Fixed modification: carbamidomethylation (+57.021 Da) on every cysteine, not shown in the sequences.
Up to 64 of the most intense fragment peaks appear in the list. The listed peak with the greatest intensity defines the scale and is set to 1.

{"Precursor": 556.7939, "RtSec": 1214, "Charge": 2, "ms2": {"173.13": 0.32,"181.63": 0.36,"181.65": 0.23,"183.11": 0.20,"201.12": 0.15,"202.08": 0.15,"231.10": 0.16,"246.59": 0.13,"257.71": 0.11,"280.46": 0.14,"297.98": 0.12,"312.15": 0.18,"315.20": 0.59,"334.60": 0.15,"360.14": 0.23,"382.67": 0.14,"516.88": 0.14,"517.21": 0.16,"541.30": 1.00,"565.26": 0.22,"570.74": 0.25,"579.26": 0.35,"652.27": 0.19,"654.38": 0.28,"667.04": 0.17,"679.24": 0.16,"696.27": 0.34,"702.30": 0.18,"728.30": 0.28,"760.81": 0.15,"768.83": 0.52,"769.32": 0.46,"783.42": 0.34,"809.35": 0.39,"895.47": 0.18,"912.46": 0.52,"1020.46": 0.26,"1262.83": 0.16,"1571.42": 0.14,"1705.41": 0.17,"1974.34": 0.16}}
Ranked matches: {"VTEEIPEPAK": "confident"}
Molecular formula: C49H81N11O18
Neutral mass: 1111.573 Da
Specificity: one end was not made by the enzyme
Fragment annotation: 173.13 a2 | 183.11 b2-H2O | 201.12 b2 | 312.15 b3-H2O | 315.20 y3 | 360.14 int TEE | 541.30 y5 | 654.38 y6 | 783.42 y7 | 912.46 y8

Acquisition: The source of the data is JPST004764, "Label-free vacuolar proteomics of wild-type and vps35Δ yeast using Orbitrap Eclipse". The sample was prepared from Saccharomyces cerevisiae. Sample conditions: strain: BY4741; material: isolated vacuoles; genotype: vps35 deletion; time: stationary phase. The digestion used trypsin. Instrument: Orbitrap Eclipse; fragmentation: HCD.